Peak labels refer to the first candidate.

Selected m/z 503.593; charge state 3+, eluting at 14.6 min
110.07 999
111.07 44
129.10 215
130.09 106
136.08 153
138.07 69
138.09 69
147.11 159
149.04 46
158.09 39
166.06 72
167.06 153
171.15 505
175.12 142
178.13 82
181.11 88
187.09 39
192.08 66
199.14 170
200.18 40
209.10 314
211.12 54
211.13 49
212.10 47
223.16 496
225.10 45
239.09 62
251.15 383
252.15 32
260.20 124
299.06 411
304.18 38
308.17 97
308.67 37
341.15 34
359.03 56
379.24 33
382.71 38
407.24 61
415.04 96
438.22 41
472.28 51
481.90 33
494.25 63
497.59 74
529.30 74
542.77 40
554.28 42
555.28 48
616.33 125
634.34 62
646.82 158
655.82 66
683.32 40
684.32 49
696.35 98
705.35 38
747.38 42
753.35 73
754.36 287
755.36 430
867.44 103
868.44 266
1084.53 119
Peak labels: 147.11 y(1); 260.20 y(2); 634.34 y(6); 655.82 y(12)²⁺; 705.35 y(13)²⁺; 199.14 b(2); 407.24 b(4); 747.38 b(7); 438.22 b(8)²⁺; 129.10 y(1)-H2O; 130.09 y(1)-NH3; 472.28 y(4)-H2O; 529.30 y(5)-H2O; 616.33 y(6)-H2O; 308.67 y(6)-H2O²⁺; 1084.53 y(10)-H2O; 542.77 y(10)-H2O²⁺; 646.82 y(12)-H2O²⁺; 696.35 y(13)-H2O²⁺; 171.15 a(2); 379.24 a(4); 497.59 p-H2O³⁺; 308.17 int(VAH); 341.15 int(PNE); 110.07 H immonium
Likeliest peptide: VVAHPNEQSGTELK
Chance of being right: 99%
Modifications: none | Elemental formula: C64H105N19O23 | Matched intensity: 43% | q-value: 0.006 | Measured neutral mass: 1507.757 Da | Order not fixed by the main ion series: A3-H4, P5-E7, S9-E12

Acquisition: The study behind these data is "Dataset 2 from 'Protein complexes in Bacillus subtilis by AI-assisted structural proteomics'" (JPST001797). Species sampled: Bacillus subtilis subsp. subtilis str. 168. Whole-cell crosslinking mass spectrometry maps protein-protein interactions in Bacillus subtilis. Cells were crosslinked in suspension with the cleavable crosslinker DSSO, lysed, and this dataset covers the cell debris (insoluble) proteome, digested, enriched and fractionated by strong cation exchange and peptide size exclusion chromatography. Interactions were used to validate AlphaFold-Multimer structural models. Recorded for this sample: strain: 168; material: cell debris (insoluble fraction); treatment: in-cell crosslinking with DSSO; fraction: SCX 14. Proteins were digested with trypsin. Data were collected on Q Exactive HF.